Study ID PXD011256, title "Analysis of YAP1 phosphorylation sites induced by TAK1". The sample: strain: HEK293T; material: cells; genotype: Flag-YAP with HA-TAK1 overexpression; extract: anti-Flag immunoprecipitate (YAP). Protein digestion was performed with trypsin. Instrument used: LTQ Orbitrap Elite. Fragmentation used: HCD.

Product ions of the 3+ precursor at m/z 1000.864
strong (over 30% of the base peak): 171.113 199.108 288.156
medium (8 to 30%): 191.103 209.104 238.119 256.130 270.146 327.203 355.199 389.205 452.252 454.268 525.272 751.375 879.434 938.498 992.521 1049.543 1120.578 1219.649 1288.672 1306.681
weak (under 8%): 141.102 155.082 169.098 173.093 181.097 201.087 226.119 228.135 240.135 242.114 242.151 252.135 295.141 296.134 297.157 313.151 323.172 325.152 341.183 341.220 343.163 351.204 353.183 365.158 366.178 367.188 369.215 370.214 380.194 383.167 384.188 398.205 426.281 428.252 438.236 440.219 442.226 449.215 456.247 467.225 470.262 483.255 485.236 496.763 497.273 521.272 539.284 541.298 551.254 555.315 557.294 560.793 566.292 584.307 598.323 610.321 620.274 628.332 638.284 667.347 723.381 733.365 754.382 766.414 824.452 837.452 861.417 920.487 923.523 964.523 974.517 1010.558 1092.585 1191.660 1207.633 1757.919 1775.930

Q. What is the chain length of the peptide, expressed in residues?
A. Residues: 33.

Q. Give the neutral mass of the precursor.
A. Take the m/z, subtract 1.00728, multiply what remains by 3, and you get 2999.570 Da.

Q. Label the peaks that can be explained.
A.
141.102 → PA-CO internal
155.082 → PG internal
169.098 → PA internal
171.113 → LG internal
173.093 → y2-H2O
181.097 → TP-H2O internal
191.103 → y2
199.108 → TP internal
209.104 → b2
226.119 → GPA internal
228.135 → GAV internal
238.119 → SPA-H2O internal
240.135 → PAA internal
242.114 → SPG internal
242.151 → LQ internal
256.130 → SPA internal
270.146 → y3-H2O
288.156 → y3
296.134 → b3
297.157 → GPAA internal
313.151 → SGPA internal
341.183 → VSPG internal
341.220 → LGAV internal
343.163 → SSPA internal
355.199 → AVSP internal
365.158 → b4-H2O
367.188 → b8-H2O²⁺
369.215 → PASL internal
383.167 → b4
389.205 → y4
438.236 → PAATP internal
440.219 → b9²⁺
442.226 → y5-H2O
454.268 → PTGVV internal
470.262 → PGTLT internal
496.763 → b10²⁺
497.273 → PASLQ internal
525.272 → b11²⁺
539.284 → PAATPT internal
541.298 → PTGVVS internal
551.254 → b6
560.793 → b12²⁺
610.321 → b13²⁺
620.274 → b7-H2O
628.332 → y7
638.284 → b7
667.347 → y8-H2O
723.381 → a8
733.365 → b8-H2O
751.375 → b8
754.382 → y9-H2O
861.417 → b9-H2O
879.434 → b9
964.523 → a10
974.517 → b10-H2O
992.521 → b10
1049.543 → b11
1092.585 → a12
1120.578 → b12
1207.633 → y14-H2O
1219.649 → b13
1288.672 → b14-H2O
1306.681 → b14
1757.919 → b19-H2O
1775.930 → b19

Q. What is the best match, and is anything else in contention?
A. AHSSPASLQLGAVSPGTLTPTGVVSGPAATPTA (firm, 98%)

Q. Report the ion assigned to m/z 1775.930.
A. The annotation at m/z 1775.930 is b19, which stands for the first 19 residues (AHSSPASLQLGAVSPGTLT), charge 1+.

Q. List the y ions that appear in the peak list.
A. y2, y3, y4 and y7.

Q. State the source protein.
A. Transcriptional coactivator YAP1 (YAP1, P46937), residues 125 to 157.

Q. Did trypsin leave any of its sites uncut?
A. It has none.